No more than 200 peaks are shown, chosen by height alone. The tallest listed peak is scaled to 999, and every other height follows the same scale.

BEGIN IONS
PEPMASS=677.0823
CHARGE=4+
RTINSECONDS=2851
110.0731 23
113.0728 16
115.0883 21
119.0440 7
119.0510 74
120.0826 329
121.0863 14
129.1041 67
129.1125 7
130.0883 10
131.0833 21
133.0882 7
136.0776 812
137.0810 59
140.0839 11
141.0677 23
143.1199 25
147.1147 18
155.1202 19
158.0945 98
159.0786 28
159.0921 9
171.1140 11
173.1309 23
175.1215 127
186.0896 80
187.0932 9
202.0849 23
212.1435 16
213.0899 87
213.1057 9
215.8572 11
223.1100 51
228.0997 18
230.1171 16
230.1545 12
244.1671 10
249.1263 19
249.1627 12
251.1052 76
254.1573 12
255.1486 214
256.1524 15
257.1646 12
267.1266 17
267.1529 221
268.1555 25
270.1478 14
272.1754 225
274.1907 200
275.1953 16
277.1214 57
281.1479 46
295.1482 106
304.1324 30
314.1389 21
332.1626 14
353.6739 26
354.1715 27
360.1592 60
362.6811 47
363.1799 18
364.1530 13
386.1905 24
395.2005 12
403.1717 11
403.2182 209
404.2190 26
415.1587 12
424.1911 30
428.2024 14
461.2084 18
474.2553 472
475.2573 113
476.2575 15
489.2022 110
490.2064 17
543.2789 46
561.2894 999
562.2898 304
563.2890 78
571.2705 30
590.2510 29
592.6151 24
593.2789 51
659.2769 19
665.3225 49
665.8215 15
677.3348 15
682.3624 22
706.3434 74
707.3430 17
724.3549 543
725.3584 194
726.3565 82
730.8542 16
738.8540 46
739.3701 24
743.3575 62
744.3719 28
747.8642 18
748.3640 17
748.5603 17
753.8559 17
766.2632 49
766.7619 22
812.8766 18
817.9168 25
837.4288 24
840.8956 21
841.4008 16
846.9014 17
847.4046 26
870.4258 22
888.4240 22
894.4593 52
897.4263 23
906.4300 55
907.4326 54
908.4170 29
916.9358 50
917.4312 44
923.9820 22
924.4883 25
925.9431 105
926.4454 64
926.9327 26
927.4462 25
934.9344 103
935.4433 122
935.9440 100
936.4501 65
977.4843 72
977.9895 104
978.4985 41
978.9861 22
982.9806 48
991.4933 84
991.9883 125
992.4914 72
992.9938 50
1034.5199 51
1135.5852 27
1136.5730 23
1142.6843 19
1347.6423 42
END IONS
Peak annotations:
175.1215,y1
272.1754,y2
403.2182,y3
474.2553,y4
561.2894,y5
281.1479,y5^2
724.3549,y6
362.6811,y6^2
894.4593,y8
158.0945,y1-NH3
255.1486,y2-NH3
386.1905,y3-NH3
543.2789,y5-H2O
706.3434,y6-H2O
353.6739,y6-H2O^2
354.1715,y6-NH3^2
131.0833,int. TG-CO
141.0677,int. TG-H2O
143.1199,int. GL-CO
159.0786,int. TG
171.1140,int. GL
212.1435,int. KT-H2O
213.0899,int. PD
223.1100,int. YS-CO
230.1545,int. KT
249.1263,int. FE-CO
251.1052,int. YS
277.1214,int. FE
314.1389,int. TPD
360.1592,int. PDF
364.1530,int. FES
461.2084,int. TPDF
489.2022,int. PDFE
120.0826,immonium F
136.0776,immonium Y
159.0921,immonium W
121.0863,immonium F isotope
137.0810,immonium Y isotope
256.1524,y2-NH3 isotope
363.1799,y6^2 isotope
404.2190,y3 isotope
475.2573,y4 isotope
476.2575,y4 2nd isotope
490.2064,int. PDFE isotope
562.2898,y5 isotope
563.2890,y5 2nd isotope
707.3430,y6-H2O isotope
725.3584,y6 isotope
726.3565,y6 2nd isotope
Ranking:
  IDWSLKYKTPDFESTGLYSAMPR (0.90)
Modifications: none | Precursor mass error: -7.6 ppm | Share of listed intensity explained: 62% | Cleavages seen: 7 of 22 | From protein: Glycine amidinotransferase, mitochondrial (GATM, P50440) | Protein positions: 147-169 | Measured neutral mass: 2704.300 Da | Residues whose order the peaks leave open: I1-T15, G16-L17

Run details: The biological material was derived from Homo sapiens. Tandem mass spectra were obtained by HCD.